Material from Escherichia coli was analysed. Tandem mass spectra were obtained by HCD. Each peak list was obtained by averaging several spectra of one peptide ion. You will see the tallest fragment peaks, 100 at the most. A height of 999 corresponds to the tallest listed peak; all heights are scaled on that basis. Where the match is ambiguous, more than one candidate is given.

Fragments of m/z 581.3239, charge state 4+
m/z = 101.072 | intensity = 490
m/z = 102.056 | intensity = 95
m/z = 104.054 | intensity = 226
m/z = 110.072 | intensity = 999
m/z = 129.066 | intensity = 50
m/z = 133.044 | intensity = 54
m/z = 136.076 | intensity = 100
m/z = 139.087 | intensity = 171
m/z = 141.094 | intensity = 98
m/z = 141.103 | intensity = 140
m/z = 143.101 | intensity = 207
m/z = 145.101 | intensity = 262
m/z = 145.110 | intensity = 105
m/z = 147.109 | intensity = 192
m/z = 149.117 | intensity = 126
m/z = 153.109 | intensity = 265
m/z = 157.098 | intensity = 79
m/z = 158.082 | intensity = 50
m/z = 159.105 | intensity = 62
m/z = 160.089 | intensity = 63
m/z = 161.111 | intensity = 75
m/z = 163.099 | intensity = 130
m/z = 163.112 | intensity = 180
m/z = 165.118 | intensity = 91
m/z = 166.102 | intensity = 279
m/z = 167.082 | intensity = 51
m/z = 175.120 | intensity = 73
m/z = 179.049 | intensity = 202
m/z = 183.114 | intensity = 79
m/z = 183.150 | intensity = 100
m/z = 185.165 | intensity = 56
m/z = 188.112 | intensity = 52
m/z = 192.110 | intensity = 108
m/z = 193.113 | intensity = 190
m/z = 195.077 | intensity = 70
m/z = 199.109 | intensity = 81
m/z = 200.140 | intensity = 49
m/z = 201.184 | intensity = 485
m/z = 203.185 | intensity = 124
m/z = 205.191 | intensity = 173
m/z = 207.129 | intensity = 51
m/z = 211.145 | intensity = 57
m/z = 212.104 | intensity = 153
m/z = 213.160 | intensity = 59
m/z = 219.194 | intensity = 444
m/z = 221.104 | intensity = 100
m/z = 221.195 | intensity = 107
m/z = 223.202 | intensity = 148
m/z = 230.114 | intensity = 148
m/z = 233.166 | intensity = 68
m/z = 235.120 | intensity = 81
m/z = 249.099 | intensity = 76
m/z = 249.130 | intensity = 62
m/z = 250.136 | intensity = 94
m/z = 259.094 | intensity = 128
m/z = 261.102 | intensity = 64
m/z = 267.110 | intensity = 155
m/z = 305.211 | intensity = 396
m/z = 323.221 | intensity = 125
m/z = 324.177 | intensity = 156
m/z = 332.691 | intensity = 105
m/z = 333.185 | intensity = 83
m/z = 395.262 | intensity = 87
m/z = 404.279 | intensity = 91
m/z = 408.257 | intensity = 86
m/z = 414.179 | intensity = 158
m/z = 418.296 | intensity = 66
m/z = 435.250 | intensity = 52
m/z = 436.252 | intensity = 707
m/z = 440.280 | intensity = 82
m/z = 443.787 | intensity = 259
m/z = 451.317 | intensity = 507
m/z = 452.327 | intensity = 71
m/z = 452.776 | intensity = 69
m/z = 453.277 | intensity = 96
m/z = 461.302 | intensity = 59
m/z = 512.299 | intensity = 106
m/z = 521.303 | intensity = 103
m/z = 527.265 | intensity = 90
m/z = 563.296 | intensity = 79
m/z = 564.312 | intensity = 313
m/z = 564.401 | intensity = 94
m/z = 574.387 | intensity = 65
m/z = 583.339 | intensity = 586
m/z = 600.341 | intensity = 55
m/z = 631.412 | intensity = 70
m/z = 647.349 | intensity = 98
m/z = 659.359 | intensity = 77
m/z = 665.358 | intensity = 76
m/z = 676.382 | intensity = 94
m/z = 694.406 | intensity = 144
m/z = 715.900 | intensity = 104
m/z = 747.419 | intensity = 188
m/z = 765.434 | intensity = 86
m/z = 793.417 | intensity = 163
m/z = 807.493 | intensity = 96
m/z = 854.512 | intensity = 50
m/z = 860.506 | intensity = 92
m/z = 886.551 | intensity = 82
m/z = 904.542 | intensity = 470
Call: (+304.21)-MQTQVLFEHPLNEK(+304.21)
ID confidence: confident
Formula: C90[13C]14H168N26[15N]2O29S
Theoretical neutral mass: 2321.2663 Da
Explained intensity: 38%
Backbone bonds with an ion: 11 of 13
Protein's organism: Escherichia coli
Explained peaks:
y1: 451.317
y3: 694.406
y4: 807.493
y5: 904.542
y5^2: 452.776
y6^2: 521.303
y8^2: 659.359
y9^2: 715.900
y10^2: 765.434
b1: 436.252
b2: 564.312
b3: 665.358
b4: 793.417
y6-H2O^2: 512.299
b3-H2O: 647.349
a1: 408.257
int. FEH: 414.179
int. LFEH: 527.265
immonium Q: 101.072
immonium E: 102.056
immonium M: 104.054
immonium H: 110.072
tag ion: 305.211
y1+i: 452.327